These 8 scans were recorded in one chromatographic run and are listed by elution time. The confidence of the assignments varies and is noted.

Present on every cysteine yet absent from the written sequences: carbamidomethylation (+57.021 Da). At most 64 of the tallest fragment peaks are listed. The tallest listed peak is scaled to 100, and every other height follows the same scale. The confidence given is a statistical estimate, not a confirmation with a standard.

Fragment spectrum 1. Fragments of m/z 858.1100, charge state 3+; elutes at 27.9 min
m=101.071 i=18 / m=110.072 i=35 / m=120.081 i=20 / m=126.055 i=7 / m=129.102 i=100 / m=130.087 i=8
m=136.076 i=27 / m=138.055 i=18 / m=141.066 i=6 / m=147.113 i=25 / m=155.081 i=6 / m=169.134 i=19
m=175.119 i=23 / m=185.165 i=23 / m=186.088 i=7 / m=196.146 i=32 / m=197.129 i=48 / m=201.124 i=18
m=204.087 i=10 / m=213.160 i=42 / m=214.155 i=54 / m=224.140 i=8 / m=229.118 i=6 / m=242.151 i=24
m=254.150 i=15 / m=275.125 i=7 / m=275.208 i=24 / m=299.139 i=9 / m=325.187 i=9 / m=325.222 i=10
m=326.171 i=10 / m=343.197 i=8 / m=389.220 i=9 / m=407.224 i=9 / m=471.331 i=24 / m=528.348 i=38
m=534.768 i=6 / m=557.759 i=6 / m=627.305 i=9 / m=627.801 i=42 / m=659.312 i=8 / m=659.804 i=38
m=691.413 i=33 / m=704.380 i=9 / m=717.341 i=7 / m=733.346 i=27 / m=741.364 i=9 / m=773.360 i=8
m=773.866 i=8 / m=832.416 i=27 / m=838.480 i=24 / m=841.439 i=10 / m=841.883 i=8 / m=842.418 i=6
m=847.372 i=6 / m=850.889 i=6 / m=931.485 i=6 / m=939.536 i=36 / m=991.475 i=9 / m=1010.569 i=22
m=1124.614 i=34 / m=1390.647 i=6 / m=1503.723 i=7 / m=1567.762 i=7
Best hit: QLTLQHHM(ox)GSADLNATFYGPVKK
Chance of being right: 0.90
Other possibilities: -
Elemental formula: C114H178N32O34S
Assignments: 101.07 (a1), 110.07 (imm(H)), 120.08 (imm(F)), 129.10 (y1-H2O), 130.09 (y1-NH3), 136.08 (imm(Y)), 147.11 (y1), 155.08 (int. GP), 169.13 (int. PV-CO), 186.09 (int. NA), 197.13 (int. PV), 201.12 (int. DL-CO), 214.16 (a2), 224.14 (b2-H2O), 229.12 (int. DL), 242.15 (b2), 254.15 (int. GPV), 275.13 (int. HH), 275.21 (y2), 325.19 (b3-H2O), 325.22 (int. PVK), 326.17 (b3-NH3), 343.20 (b3), 471.33 (y4), 528.35 (y5), 659.31 (b12-H2O(2+)), 659.80 (b12-NH3(2+)), 691.41 (y6), 704.38 (b6-NH3), 773.36 (b14-NH3(2+)), 773.87 (b14-NH3(2+) 13C), 838.48 (y7), 841.44 (b7-NH3), 939.54 (y8), 1010.57 (y9), 1124.61 (y10)

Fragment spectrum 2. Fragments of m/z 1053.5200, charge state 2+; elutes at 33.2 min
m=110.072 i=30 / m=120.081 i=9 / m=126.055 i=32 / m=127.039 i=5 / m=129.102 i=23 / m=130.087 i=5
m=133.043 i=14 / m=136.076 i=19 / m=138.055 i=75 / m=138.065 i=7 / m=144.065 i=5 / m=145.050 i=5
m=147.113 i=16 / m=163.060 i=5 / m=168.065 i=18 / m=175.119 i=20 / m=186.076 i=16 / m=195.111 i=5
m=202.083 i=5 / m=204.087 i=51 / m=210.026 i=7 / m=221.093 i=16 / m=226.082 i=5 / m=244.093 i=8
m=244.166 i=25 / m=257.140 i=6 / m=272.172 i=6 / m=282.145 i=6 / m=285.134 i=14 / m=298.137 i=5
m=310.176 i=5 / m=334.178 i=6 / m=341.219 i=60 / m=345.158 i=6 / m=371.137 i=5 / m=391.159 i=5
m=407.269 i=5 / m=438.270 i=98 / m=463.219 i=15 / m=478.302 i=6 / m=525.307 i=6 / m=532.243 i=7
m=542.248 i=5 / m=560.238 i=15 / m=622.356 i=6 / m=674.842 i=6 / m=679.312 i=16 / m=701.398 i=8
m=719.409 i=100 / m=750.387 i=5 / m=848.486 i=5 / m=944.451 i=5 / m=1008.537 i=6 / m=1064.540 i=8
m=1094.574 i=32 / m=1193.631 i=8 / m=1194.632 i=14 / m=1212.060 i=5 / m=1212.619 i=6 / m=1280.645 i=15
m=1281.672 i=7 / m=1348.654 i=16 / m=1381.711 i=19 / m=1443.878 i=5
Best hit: YGIENFTSVSCKPPSPPPK selected as M+1
Chance of being right: 0.80
Other possibilities: YGIEN(deam)FTSVSCKPPSPPPK - 0.10
Assignments for the first candidate: 120.08 (imm(F)), 129.10 (y1-H2O), 130.09 (y1-NH3), 133.04 (imm(C(cam))), 136.08 (imm(Y)), 147.11 (y1), 195.11 (int. PP), 221.09 (b2), 226.08 (int. EN-H2O), 244.09 (int. EN), 244.17 (y2), 282.15 (int. PPS), 334.18 (b3), 341.22 (y3), 391.16 (int. ENF), 438.27 (y4), 463.22 (b4), 525.31 (y5), 560.24 (b5-NH3), 622.36 (y6), 701.40 (y7-H2O), 719.41 (y7), 1094.57 (y10), 1193.63 (y11), 1194.63 (y11 13C), 1381.71 (y13)

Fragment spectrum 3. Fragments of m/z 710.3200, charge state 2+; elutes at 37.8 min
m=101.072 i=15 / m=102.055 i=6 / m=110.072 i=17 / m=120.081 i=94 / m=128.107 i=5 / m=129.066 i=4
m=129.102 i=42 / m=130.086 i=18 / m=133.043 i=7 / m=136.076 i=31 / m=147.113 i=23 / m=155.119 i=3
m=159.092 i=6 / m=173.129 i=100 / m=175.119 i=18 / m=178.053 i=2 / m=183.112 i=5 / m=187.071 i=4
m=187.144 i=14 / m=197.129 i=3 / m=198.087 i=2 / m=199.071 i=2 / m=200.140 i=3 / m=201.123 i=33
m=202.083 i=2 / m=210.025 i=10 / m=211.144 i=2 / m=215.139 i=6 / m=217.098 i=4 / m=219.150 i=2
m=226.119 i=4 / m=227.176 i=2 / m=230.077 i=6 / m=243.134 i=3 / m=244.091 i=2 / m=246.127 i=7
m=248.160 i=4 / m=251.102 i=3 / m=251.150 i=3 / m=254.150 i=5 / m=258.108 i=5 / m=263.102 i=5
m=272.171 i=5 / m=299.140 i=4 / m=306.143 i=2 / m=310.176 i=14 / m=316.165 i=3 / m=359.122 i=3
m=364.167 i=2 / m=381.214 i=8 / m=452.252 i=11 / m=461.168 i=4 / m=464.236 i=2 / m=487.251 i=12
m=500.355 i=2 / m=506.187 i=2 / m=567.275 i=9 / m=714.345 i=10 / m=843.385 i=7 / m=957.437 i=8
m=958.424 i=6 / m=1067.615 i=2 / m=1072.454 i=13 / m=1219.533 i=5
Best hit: TVFN(deam)NEFDAAYK
Chance of being right: 0.50
Other possibilities: TVFNN(deam)EFDAAYK - 0.40
Assignments for the first candidate: 102.06 (imm(E)), 120.08 (imm(F)), 129.10 (y1-H2O), 130.09 (y1-NH3), 136.08 (imm(Y)), 147.11 (y1), 173.13 (a2), 183.11 (b2-H2O), 187.07 (int. DA), 201.12 (b2), 202.08 (int. N(deam)N-CO), 230.08 (int. N(deam)N), 244.09 (int. NE), 258.11 (int. DAA), 263.10 (int. FN(deam)), 306.14 (int. AAY), 310.18 (y2), 359.12 (int. N(deam)NE), 381.21 (y3), 452.25 (y4), 506.19 (int. FN(deam)NE), 567.28 (y5), 714.35 (y6), 843.39 (y7), 957.44 (y8), 1072.45 (y9), 1219.53 (y10)

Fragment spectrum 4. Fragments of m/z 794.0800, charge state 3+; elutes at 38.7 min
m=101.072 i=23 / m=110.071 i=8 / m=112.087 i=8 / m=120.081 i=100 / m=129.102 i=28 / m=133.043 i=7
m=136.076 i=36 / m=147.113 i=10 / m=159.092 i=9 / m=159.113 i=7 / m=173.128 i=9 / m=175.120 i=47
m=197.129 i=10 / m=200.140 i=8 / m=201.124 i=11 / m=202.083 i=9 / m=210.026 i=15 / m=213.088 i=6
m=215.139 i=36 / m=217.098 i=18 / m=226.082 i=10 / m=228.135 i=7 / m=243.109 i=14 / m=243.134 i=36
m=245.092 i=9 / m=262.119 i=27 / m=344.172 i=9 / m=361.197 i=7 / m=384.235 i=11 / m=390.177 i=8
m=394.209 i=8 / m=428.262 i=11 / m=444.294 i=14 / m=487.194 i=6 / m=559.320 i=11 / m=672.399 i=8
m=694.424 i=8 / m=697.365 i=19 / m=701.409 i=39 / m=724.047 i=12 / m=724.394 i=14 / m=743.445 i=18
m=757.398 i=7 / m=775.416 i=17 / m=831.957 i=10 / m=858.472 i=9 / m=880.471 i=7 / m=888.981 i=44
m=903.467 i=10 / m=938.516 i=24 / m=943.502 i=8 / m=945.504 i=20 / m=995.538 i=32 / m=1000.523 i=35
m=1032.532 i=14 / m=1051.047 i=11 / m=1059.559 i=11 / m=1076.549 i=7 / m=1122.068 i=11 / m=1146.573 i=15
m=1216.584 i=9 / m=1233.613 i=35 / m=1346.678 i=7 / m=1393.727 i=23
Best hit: FNQNVNLRPPAQPSDQLVWR selected as M+1
Chance of being right: 0.90
Other possibilities: -
Elemental formula: C106H163N33O30
Assignments: 101.07 (imm(Q)), 112.09 (imm(R-NH3)), 120.08 (imm(F)), 159.09 (imm(W)), 175.12 (y1), 200.14 (int. NL-CO), 228.14 (int. NL), 243.11 (int. NQ), 245.09 (b2-NH3), 262.12 (b2), 344.17 (y2-NH3), 361.20 (y2), 384.24 (int. NLR), 390.18 (b3), 394.21 (int. PPAQ), 487.19 (b4-NH3), 697.37 (y12(2+)), 701.41 (y5), 775.42 (y13(2+)), 831.96 (y14(2+)), 880.47 (y15-NH3(2+)), 888.98 (y15(2+)), 903.47 (y7), 938.52 (y16(2+)), 995.54 (y17(2+)), 1000.52 (y8), 1051.05 (y18-NH3(2+)), 1059.56 (y18(2+)), 1393.73 (y12)

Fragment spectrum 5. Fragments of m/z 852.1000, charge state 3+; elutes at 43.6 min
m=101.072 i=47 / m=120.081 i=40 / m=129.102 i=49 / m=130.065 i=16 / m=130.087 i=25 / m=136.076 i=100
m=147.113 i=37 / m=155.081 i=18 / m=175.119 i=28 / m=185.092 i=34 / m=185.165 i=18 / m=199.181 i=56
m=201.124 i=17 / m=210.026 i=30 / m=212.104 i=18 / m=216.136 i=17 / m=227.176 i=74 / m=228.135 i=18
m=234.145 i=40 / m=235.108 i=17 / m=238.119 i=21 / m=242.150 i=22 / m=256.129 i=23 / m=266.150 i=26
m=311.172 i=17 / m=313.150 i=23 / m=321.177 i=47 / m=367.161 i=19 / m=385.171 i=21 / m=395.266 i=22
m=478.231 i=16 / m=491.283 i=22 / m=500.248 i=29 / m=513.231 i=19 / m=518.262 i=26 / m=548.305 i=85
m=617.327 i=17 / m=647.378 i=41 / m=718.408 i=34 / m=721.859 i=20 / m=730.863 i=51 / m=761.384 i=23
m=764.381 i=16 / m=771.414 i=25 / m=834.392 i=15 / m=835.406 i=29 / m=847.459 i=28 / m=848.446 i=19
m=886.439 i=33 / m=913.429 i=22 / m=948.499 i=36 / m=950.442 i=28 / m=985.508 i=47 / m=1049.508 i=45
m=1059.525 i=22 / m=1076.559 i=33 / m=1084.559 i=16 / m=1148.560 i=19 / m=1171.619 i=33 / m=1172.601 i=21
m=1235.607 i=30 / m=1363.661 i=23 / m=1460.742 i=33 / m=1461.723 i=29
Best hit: TTQFPSVYAVPGTEQTEAVGGLSSK
Chance of being right: 0.90
Other possibilities: -
Elemental formula: C112H176N28O40
Assignments: 101.07 (imm(Q)), 120.08 (imm(F)), 129.10 (y1-H2O), 130.09 (y1-NH3), 136.08 (imm(Y)), 147.11 (y1), 155.08 (int. PG), 185.09 (b2-H2O), 201.12 (int. LS), 216.14 (y2-H2O), 228.14 (int. AVG), 234.15 (y2), 235.11 (int. YA), 238.12 (int. PGT-H2O), 256.13 (int. PGT), 313.15 (b3-H2O), 321.18 (y3), 385.17 (int. PGTE), 478.23 (b4), 491.28 (y5), 513.23 (int. PGTEQ), 518.26 (int. PSVYA), 548.31 (y6), 617.33 (int. PSVYAV), 647.38 (y7), 718.41 (y8), 721.86 (y15-H2O(2+)), 730.86 (y15(2+)), 761.38 (b7), 847.46 (y9), 948.50 (y10), 1059.53 (y11-NH3), 1076.56 (y11), 1363.66 (y14)

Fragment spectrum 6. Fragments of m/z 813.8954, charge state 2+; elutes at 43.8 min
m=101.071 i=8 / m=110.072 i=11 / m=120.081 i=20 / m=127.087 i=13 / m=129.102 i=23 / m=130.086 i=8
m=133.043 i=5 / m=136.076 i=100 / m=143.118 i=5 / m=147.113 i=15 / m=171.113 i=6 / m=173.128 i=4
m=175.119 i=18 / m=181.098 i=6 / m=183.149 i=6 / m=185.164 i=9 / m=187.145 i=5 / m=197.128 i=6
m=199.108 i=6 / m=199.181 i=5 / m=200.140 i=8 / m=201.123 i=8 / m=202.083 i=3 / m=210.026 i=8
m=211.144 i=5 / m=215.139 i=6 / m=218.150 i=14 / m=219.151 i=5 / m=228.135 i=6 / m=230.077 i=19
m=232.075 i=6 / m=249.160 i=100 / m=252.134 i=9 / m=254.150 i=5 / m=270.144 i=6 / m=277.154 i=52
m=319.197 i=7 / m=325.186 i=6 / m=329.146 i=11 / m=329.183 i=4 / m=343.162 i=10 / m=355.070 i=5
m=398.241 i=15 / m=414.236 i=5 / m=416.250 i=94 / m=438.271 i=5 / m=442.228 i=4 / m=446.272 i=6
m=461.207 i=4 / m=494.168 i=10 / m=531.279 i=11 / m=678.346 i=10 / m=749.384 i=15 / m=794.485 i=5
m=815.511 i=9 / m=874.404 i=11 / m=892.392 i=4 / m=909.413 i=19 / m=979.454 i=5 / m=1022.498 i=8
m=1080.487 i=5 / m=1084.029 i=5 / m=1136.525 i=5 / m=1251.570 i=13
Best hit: YLVN(deam)NICAFDPTAK
Chance of being right: 0.85
Other possibilities: YLVNN(deam)ICAFDPTAK - 0.10
Elemental formula: C73H111N17O23S
Assignments for the first candidate: 120.08 (imm(F)), 129.10 (y1-H2O), 130.09 (y1-NH3), 133.04 (imm(C(cam))), 136.08 (imm(Y)), 147.11 (y1), 171.11 (int. PT-CO), 181.10 (int. PT-H2O), 199.11 (int. PT), 200.14 (y2-H2O), 201.12 (y2-NH3), 202.08 (int. N(deam)N-CO), 218.15 (y2), 228.14 (int. NI), 230.08 (int. N(deam)N), 232.08 (int. CA), 249.16 (a2), 252.13 (int. PTA-H2O), 270.14 (int. PTA), 277.15 (b2), 319.20 (y3), 329.15 (int. VN(deam)N), 343.16 (int. N(deam)NI), 398.24 (y4-H2O), 416.25 (y4), 442.23 (int. LVN(deam)N), 461.21 (int. FDPT), 494.17 (int. CAFD), 531.28 (y5), 678.35 (y6), 749.38 (y7), 892.39 (y8-NH3), 909.41 (y8), 1022.50 (y9), 1251.57 (y11)

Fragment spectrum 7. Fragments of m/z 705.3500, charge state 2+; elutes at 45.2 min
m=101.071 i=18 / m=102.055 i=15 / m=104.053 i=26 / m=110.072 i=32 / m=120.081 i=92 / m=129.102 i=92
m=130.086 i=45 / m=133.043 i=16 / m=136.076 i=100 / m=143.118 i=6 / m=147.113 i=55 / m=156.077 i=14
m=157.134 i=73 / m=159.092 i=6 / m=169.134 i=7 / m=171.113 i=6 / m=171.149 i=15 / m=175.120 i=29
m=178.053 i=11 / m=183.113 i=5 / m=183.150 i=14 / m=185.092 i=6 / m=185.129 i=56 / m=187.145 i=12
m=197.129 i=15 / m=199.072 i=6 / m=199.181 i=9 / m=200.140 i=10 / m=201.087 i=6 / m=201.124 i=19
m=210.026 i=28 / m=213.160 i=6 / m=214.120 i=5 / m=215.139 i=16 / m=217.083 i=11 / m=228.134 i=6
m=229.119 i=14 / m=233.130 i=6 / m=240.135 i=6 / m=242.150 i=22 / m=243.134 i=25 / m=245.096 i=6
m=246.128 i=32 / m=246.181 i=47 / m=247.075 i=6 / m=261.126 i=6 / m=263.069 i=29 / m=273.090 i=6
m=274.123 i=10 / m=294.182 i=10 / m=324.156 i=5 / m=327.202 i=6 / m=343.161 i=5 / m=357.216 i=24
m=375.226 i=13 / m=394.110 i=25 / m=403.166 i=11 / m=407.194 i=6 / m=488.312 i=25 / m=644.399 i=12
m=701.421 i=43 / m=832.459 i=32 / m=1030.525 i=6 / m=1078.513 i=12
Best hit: ALMDM(ox)MGGVLEVK
Chance of being right: 0.45
Other possibilities: ALM(ox)DMMGGVLEVK - 0.40
Assignments for the first candidate: 102.06 (imm(E)), 104.05 (imm(M)), 129.10 (y1-H2O), 130.09 (y1-NH3), 147.11 (y1), 157.13 (a2), 185.13 (b2), 214.12 (int. GGV), 246.18 (y2), 327.20 (int. GGVL), 357.22 (y3-H2O), 375.23 (y3), 394.11 (int. MDM(ox)), 488.31 (y4), 644.40 (y6), 701.42 (y7), 832.46 (y8), 1030.53 (y10-CH4SO)

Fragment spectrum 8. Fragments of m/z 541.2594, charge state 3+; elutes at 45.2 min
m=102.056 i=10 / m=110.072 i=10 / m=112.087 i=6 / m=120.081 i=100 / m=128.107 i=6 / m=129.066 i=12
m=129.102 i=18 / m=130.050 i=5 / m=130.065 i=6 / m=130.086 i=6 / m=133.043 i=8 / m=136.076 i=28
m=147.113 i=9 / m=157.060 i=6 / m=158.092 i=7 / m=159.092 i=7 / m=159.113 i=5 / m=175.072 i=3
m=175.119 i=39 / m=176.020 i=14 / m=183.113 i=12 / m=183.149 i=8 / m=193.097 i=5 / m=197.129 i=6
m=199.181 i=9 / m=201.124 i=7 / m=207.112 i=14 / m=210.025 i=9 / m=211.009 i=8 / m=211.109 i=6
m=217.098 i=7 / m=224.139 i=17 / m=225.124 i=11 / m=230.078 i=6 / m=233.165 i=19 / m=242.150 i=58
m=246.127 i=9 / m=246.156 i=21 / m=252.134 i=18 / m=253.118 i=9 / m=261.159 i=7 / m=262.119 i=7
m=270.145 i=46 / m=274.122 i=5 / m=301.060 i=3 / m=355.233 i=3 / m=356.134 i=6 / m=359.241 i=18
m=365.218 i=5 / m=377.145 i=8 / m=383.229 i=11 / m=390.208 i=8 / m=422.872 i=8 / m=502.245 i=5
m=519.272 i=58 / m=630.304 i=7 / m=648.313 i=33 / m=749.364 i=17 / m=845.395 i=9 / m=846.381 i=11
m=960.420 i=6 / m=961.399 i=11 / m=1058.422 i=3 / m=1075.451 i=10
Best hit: (ac)-NLLFNDNTECLAR
Chance of being right: 0.99
Other possibilities: -
Elemental formula: C68H108N20O24S
Assignments: 102.06 (imm(E)), 112.09 (imm(R-NH3)), 120.08 (imm(F)), 129.07 (a1), 133.04 (imm(C(cam))), 157.06 (b1), 158.09 (y1-NH3), 175.12 (y1), 230.08 (int. ND), 233.17 (int. LF-CO), 242.15 (a2), 246.13 (int. CL-CO), 246.16 (y2), 252.13 (b2-H2O), 253.12 (b2-NH3), 261.16 (int. LF), 262.12 (int. FN), 270.15 (b2), 274.12 (int. CL), 355.23 (a3), 359.24 (y3), 365.22 (b3-H2O), 377.15 (int. FND), 383.23 (b3), 502.25 (y4-NH3), 519.27 (y4), 630.30 (y5-H2O), 648.31 (y5), 749.36 (y6), 845.40 (y7-H2O), 846.38 (y7-NH3), 960.42 (y8-H2O), 961.40 (y8-NH3), 1075.45 (y9-NH3)

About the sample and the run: The material is from Homo sapiens. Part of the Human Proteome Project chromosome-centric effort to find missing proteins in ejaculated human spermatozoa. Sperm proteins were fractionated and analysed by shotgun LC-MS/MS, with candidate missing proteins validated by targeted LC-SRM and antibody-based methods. The sample: material: ejaculated spermatozoa. The proteins had been digested by trypsin. The technique used to fragment the peptides was HCD.